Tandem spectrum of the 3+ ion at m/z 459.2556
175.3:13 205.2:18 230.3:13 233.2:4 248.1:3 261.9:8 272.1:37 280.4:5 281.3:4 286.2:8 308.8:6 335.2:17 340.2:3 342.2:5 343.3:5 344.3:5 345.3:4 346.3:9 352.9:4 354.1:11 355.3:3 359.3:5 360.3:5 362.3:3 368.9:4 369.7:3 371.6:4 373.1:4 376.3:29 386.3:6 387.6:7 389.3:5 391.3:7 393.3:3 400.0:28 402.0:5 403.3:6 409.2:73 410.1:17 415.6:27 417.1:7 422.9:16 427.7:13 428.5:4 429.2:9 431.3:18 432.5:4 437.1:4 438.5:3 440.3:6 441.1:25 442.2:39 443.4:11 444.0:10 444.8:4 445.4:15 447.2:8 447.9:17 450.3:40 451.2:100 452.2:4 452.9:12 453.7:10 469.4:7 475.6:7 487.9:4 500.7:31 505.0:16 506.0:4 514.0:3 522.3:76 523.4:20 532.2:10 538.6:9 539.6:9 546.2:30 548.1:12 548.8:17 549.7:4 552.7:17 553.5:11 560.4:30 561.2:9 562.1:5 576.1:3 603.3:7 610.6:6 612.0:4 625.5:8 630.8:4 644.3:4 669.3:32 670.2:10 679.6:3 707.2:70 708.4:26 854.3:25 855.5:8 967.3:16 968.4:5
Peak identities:
522.3	y4
409.2	y3
707.2	b4
272.1	y2
669.3	y5
560.4	b3
708.4	b4 M+1
854.3	b5
523.4	y4 M+1
205.2	y3^2+
552.7	b7^2+
410.1	y3 M+1
335.2	y5^2+
967.3	b6
427.7	b5^2+
354.1	b4^2+
532.2	a3
670.2	y5 M+1
561.2	b3 M+1
261.9	y4^2+
855.5	b5 M+1
968.4	b6 M+1
343.3	b1
Best match: (+229.16)-IGC(+57.02)FFLHPR (99%)
Modified residues: a TMT 6/10/11-plex tag on the N-terminus and carbamidomethylation on C3
Formula: C62[13C]4H99N16[15N]O13S
Monoisotopic mass: 1374.7434 Da
Share of listed intensity explained: 40%
Taxon: Homo sapiens
Precursor neutral mass: 1374.745 Da
Stretches of unproven order: G2-C3, P8-R9

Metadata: The specimen is from Homo sapiens. Sample conditions: run type: fraction series; material: hiPSC-derived pancreatic endocrine cells and adult pancreatic islets (mixed in TMT pool); extract: basic pH reversed-phase peptide fraction. Digestion enzyme: trypsin. Acquisition: CID on Orbitrap Fusion. Low-resolution MS/MS; allow 0.5 m/z on fragment masses.